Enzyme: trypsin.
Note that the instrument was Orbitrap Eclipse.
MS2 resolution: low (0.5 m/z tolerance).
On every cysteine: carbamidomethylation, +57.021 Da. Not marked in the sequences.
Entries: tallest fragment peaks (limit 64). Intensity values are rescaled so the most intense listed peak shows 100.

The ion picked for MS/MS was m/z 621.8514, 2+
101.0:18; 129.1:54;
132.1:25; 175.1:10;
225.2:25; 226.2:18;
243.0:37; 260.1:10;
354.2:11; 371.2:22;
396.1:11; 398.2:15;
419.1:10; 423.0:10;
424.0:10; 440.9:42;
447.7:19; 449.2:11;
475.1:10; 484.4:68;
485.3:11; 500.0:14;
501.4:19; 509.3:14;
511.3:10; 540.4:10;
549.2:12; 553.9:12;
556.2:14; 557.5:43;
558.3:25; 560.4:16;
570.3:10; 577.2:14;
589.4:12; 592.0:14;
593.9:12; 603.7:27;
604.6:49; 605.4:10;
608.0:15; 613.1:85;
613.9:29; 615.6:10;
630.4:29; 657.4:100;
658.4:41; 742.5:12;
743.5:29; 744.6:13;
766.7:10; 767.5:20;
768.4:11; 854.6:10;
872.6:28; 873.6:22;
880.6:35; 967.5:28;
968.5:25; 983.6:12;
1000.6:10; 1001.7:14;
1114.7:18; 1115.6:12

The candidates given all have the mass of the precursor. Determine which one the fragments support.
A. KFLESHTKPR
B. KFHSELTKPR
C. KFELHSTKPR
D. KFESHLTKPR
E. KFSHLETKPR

E. For the b and y ions, the match counts are 9 for A, 10 for B, 7 for C, 8 for D and 13 for E.

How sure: firm, 99%
Peak labels: [(101.0, "a1"), (175.1, "y1"), (440.9, "y7++"), (484.4, "y8++"), (501.4, "y4"), (613.1, "prec-H2O++"), (630.4, "y5"), (742.5, "b6"), (743.5, "y6"), (744.6, "y6 13C"), (880.6, "y7"), (967.5, "y8"), (1114.7, "y9"), (1115.6, "y9 13C")]